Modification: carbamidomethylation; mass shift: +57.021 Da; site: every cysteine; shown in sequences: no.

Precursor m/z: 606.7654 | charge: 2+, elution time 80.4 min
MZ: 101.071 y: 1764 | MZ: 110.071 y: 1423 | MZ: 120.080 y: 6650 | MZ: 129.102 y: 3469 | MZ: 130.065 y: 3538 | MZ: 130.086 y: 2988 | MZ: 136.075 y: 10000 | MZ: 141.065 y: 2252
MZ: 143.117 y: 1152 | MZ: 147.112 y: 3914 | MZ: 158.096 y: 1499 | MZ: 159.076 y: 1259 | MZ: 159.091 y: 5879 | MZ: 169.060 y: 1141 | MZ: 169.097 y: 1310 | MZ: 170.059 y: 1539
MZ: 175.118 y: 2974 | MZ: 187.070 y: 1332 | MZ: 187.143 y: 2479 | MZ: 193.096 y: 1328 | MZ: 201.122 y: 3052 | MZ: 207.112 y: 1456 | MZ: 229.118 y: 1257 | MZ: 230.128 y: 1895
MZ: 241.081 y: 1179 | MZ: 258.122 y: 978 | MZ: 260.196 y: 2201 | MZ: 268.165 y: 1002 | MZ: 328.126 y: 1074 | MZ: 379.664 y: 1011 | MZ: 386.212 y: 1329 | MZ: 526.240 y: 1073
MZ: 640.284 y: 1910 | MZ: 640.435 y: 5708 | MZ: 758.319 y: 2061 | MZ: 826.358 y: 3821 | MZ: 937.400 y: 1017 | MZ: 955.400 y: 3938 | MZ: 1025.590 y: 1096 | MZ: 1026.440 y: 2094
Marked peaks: imm(Y) 136.08 | imm(W) 159.09 | y1 175.12 | a2 230.13 | b2 258.12 | y4 526.24 | y5 640.28 | y6 826.36 | y7-H2O 937.40 | y7 955.40 | y8 1026.44
Matches:
#1 WAEWNGMYR - 0.99
PTMs: none
Elemental formula: C56H73N15O14S
Calculated mass: 1211.5182 Da
Precursor mass error: -1.6 ppm
Intensity explained: 37%
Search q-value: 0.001
Observed mass: 1211.516 Da

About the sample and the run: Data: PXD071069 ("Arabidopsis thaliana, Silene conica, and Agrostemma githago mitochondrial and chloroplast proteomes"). Sample conditions: organism: Arabidopsis thaliana; strain: Col-0; material: purified chloroplasts from rosette leaves; time: about 9 weeks after sowing; medium: potting mix, short day (10 h light); extract: PreOmics iST lysis, S-trap tryptic digest. The protease used was trypsin. Instrument: Q Exactive HF (fragmentation by HCD).